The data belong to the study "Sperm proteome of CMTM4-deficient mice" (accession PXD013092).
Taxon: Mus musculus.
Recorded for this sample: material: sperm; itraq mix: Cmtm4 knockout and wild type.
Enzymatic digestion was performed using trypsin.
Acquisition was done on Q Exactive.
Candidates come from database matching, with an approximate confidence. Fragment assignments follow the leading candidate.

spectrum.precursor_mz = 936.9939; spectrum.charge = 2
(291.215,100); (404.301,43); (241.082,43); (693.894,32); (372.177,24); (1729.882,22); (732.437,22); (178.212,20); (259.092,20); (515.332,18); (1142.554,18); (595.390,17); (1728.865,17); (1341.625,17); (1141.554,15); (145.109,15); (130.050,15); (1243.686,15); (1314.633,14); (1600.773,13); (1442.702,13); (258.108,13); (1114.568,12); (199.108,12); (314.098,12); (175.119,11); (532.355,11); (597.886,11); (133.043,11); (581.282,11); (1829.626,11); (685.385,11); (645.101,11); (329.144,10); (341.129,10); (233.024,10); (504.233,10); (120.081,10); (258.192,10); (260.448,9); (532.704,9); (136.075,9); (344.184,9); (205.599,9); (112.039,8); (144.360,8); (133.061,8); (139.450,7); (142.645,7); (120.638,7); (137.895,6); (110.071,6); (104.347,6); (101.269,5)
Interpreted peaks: {"291.215": "y1 +K[iTRAQ4plex]", "404.301": "y2 +L", "532.355": "y3 +Q", "732.437": "y5 +AE", "693.894": "y10²⁺", "130.050": "b1 +[Acetyl]-S", "259.092": "b2 +E", "372.177": "b3 +L", "1141.554": "b9", "1341.625": "b11 +AE", "515.332": "y3-NH3", "685.385": "y10-NH3²⁺", "241.082": "b2-H2O", "344.184": "a3", "258.108": "QE internal", "329.144": "QEA internal", "145.109": "intact tag", "1142.554": "b9+i"}
Proposed peptide: [Acetyl]-SELDQLRQEAEQLK[iTRAQ4plex] 0.99
Mods: acetylation on the N-terminus and an iTRAQ 4-plex tag on K14 | Elemental formula: C76[13C]3H133N22[15N]O29 | Precursor mass error: +1.2 ppm | Intensity explained: 53% | Cleavages seen: 8 of 13 | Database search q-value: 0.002 | Protein match: Guanine nucleotide-binding protein G(I)/G(S)/G(T) subunit beta-1 (Gnb1, P62874) | Location: 2-15 | Precursor neutral mass: 1871.973 Da